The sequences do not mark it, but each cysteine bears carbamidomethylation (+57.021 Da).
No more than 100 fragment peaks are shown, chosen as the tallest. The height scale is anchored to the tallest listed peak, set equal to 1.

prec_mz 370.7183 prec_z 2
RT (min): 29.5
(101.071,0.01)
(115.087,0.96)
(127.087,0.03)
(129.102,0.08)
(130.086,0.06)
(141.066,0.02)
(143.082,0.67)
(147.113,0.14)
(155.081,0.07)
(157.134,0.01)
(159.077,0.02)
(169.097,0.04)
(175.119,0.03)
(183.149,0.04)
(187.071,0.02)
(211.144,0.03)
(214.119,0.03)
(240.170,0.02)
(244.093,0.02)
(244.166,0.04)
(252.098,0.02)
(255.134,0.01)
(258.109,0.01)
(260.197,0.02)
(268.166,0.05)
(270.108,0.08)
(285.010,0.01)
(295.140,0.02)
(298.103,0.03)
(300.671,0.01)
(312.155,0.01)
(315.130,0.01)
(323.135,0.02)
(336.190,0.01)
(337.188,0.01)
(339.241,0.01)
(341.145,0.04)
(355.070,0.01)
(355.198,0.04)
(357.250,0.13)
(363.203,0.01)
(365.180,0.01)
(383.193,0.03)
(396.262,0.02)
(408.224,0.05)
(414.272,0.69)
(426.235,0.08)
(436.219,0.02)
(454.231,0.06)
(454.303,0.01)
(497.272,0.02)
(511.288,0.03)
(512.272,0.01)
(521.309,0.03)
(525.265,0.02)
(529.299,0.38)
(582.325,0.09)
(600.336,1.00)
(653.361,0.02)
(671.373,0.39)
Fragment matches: y(1) +K = 147.113, y(2) +P = 244.166, y(3) +L = 357.250, y(4) +P = 454.303, b(2) +TG = 159.077, b(5) +QPL = 497.272, y(1)-H2O = 129.102, y(1)-NH3 = 130.086, y(3)-H2O = 339.241, b(2)-H2O = 141.066, b(3)-NH3 = 270.108, Q immonium = 101.071
Candidate peptides:
  TGQPLPK (0.75)
  other (0.25)
Precursor neutral mass: 739.422 Da

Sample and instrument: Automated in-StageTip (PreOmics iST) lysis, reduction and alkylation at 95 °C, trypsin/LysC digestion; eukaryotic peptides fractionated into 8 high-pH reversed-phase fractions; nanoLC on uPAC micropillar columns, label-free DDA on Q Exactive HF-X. Experimental condition: organism: Gallus gallus; fraction: high-pH fraction 7. The digest was prepared with trypsin. Fragmentation mode: HCD.